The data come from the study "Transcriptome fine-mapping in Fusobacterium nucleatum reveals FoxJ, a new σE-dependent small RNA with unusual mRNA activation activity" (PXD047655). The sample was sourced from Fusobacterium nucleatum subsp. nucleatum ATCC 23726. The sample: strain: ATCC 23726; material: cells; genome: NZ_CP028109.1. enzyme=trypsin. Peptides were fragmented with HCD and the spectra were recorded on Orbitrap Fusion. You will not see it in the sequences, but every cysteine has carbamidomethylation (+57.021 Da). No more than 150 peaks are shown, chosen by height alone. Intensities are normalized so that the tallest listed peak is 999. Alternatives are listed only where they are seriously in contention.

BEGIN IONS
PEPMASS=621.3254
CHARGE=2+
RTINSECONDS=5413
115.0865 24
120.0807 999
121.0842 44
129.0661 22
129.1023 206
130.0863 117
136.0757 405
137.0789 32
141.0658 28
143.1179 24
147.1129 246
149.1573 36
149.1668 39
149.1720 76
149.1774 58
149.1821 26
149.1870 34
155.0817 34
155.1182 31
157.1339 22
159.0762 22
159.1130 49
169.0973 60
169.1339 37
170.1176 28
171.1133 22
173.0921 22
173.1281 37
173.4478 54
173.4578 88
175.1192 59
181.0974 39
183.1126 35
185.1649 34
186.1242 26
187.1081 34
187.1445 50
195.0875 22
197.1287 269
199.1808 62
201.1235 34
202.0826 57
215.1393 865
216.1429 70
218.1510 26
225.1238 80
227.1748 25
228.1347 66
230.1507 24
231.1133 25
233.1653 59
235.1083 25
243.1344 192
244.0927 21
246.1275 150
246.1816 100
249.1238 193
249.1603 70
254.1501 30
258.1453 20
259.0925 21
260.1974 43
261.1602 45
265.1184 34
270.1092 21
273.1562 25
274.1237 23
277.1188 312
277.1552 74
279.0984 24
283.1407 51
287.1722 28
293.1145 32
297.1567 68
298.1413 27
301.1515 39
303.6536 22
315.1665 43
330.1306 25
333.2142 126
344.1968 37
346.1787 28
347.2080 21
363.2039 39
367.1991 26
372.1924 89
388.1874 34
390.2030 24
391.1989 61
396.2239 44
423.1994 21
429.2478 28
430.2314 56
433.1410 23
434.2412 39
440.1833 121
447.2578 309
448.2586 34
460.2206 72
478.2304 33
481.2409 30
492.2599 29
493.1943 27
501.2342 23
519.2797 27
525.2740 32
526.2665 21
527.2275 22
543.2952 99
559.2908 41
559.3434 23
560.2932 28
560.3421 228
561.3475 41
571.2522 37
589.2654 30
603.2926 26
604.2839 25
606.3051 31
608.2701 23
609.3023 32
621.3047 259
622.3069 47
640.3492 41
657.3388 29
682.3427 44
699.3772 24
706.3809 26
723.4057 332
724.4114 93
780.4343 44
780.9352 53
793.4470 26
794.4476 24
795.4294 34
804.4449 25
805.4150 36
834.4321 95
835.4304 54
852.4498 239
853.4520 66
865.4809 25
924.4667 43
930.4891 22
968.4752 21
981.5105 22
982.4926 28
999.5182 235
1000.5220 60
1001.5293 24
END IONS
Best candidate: ELFEYINSVK
Confidence: secure, 99%
Modifications: none; Elemental formula: C58H88N12O18; Theoretical neutral mass: 1240.6340 Da; Explained intensity: 65%; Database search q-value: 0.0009; Protein match: Disulfide isomerase (HMPREF0397_0026, D5R9Z1); Taxon: Fusobacterium nucleatum; Observed mass: 1240.636 Da; Residues the ladder does not order: E1-L2
Labelled peaks: Imm-F (120.0807), Imm-F+i (121.0842), y_1-H2O (129.1023), y_1-NH3 (130.0863), Imm-Y (136.0757), Imm-Y+i (137.0789), y_1 (147.1129), int(SV-CO) (159.1130), int(SV-H2O) (169.0973), int(SV) (187.1081), int(NS) (202.0826), a_2 (215.1393), a_2+i (216.1429), b_2-H2O (225.1238), int(IN) (228.1347), int(LF-CO) (233.1653), b_2 (243.1344), y_2 (246.1816), int(FE-CO) (249.1238), int(YI-CO) (249.1603), int(LF) (261.1602), int(EY-CO) (265.1184), int(FE) (277.1188), int(YI) (277.1552), int(NSV-H2O) (283.1407), int(EY) (293.1145), int(INS-H2O) (297.1567), int(NSV) (301.1515), int(INS) (315.1665), y_3 (333.2142), b_3-H2O (372.1924), b_3 (390.2030), int(YIN) (391.1989), y_4-H2O (429.2478), y_4-NH3 (430.2314), int(FEY) (440.1833), y_4 (447.2578), y_4+i (448.2586), int(YINS) (478.2304), b_4-H2O (501.2342), y_5 (560.3421), y_5+i (561.3475), y_6-NH3 (706.3809), y_6 (723.4057), y_6+i (724.4114), y_7-H2O (834.4321), y_7-H2O+i (835.4304), y_7 (852.4498), y_7+i (853.4520), y_8-H2O (981.5105), y_8-NH3 (982.4926), y_8 (999.5182), y_8+i (1000.5220), y_8+2i (1001.5293)